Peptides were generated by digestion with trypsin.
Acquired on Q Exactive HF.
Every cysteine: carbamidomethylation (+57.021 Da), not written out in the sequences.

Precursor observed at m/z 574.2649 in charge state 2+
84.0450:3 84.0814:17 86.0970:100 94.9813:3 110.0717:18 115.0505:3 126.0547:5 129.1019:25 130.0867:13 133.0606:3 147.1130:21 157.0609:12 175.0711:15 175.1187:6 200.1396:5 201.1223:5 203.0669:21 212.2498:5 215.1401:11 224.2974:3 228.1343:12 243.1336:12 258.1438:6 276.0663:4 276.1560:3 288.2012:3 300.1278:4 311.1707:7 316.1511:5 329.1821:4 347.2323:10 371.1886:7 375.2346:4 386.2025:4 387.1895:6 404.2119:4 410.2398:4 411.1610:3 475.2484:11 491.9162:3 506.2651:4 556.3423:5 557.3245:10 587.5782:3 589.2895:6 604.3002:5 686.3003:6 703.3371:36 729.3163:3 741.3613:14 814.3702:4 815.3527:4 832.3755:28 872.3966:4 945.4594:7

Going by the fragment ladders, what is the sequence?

The precursor is at m/z 574.2649, its charge is 2+, and its neutral mass is 1146.515 Da.

Take water plus a proton (19.018) as the start and read the y series from the C-terminus:
y1 147.1130: +128.0952 = K
y2 276.1560: +129.0430 = E
y3 404.2119: +128.0559 = Q
y4 475.2484: +71.0365 = A
y5 589.2895: +114.0411 = N
y6 703.3371: +114.0476 = N
y7 832.3755: +129.0384 = E
y8 945.4594: +113.0839 = L/I
Step from the last y ion to MH+: 202.06 = tentatively A + M, or D + S, order unknown

With a proton (1.007) as the starting point, the b ladder from the N-terminus reads:
b2 203.0669: +202.0596 = tentatively A + M, or D + S, order unknown
b3 316.1511: +113.0842 = L/I

These singly charged ions give only part of the sequence: {202.0596}LENNAQEK. I and L are not distinguished.

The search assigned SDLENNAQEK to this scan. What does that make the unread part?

202.0596 = SD (calculated 202.059)
Whole peptide: calculated 1146.515 Da, measured 1146.515.

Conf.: 99%
Assignments: 147.1130: y1, 276.1560: y2, 404.2119: y3, 475.2484: y4, 589.2895: y5, 703.3371: y6, 832.3755: y7, 945.4594: y8, 203.0669: b2, 316.1511: b3, 129.1019: y1-H2O, 130.0867: y1-NH3, 258.1438: y2-H2O, 386.2025: y3-H2O, 387.1895: y3-NH3, 686.3003: y6-NH3, 814.3702: y7-H2O, 815.3527: y7-NH3, 175.0711: a2, 215.1401: internal LE-CO, 243.1336: internal LE, 300.1278: internal NNA, 84.0450: E-H2O immonium, 84.0814: K-NH3 immonium, 86.0970: L/I immonium